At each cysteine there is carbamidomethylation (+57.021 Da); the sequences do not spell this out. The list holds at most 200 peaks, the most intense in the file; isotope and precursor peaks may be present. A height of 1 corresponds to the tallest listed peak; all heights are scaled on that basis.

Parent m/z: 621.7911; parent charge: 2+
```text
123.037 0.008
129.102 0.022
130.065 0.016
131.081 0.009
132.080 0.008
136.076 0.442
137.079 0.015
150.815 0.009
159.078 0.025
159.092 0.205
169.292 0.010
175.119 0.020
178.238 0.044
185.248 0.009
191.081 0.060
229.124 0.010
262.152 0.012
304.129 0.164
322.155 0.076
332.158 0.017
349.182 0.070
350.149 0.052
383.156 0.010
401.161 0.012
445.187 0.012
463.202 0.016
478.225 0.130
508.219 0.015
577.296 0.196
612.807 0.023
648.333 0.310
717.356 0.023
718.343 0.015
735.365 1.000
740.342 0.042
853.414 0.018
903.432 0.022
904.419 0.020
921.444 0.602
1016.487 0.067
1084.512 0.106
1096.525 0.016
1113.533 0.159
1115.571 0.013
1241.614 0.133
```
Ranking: {"GTYWSAVESSR": "almost certain, 99%"}
Modified residues: none
Formula: C54H79N15O19
Intensity explained: 83%
Backbone bonds with an ion: 9 of 10
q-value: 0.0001
Species: Trichoplusia ni
Observed mass: 1241.568 Da
Assignments: y1 = 175.119; y2 = 262.152; y3 = 349.182; y4 = 478.225; y5 = 577.296; y6 = 648.333; y7 = 735.365; y8 = 921.444; y9 = 1084.512; b2 = 159.078; b4 = 508.219; y3-NH3 = 332.158; y7-H2O = 717.356; y7-NH3 = 718.343; y8-H2O = 903.432; y8-NH3 = 904.419; b3-H2O = 304.129; a2 = 131.081; YW-CO internal = 322.155; YW internal = 350.149; imm(Y) = 136.076; imm(W) = 159.092; imm(Y) isotope = 137.079

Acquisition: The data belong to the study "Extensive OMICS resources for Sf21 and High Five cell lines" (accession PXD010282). Species in the dataset: Spodoptera frugiperda and Trichoplusia ni. Sample details: strain: High Five; material: cells; extract: tryptic peptides, high pH reversed-phase prefractionated; method: MaxQuant Andromeda peak list, HCD FTMS. The proteins had been digested by trypsin. Note that fragments of known charge are reported as if singly charged.